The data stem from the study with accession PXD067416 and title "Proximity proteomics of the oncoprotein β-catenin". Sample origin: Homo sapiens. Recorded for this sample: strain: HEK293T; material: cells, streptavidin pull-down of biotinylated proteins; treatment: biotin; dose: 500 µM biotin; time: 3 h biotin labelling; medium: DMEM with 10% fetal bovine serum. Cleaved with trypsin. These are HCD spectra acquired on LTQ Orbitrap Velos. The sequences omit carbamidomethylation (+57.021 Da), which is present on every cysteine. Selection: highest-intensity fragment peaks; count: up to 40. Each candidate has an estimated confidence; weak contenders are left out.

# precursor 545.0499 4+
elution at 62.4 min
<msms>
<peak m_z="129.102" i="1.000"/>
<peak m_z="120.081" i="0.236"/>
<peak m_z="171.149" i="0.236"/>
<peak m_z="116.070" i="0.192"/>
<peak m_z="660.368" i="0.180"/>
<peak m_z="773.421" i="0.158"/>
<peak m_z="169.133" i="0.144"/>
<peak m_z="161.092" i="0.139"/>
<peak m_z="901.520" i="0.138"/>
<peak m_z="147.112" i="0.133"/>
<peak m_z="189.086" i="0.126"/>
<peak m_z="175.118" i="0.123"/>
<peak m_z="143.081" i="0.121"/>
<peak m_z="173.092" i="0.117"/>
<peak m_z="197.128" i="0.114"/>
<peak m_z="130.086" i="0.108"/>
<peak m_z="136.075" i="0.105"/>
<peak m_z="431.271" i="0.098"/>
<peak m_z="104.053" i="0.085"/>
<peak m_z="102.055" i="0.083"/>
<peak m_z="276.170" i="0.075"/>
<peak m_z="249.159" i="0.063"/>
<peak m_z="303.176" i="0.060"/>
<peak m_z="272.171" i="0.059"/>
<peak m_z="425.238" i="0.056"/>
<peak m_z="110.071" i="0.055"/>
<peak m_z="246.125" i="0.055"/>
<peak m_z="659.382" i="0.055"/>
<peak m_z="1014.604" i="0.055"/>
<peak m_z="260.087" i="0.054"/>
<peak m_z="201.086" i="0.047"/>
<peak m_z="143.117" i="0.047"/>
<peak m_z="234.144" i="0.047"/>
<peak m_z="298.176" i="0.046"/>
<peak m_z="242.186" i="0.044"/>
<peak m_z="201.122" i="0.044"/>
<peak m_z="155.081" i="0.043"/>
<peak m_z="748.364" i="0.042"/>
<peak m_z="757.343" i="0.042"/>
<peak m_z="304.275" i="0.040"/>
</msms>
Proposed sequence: STFKPVIDGSMLKNDIKQR [high]
Modifications: none
Chemical formula: C95H161N27O29S
Theoretical neutral mass: 2176.1674 Da
Mass error: +1.4 ppm
Matched intensity: 33%
Bond coverage: 9 of 18
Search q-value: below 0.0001
Neutral mass: 2176.170 Da
Stretches of unproven order: S1-T2, F3-V6, I7-M11, D15-I16
Ion assignments:
imm. M 104.053
imm. F 120.081
a2+ 161.092
y1+ 175.118
b2+ 189.086
internal-DGS 260.087
y2+ 303.176
internal-PVID 425.238
y3+ 431.271
y5+ 659.382
b6+ 660.368
y6+ 773.421
y7+ 901.520
y8+ 1014.604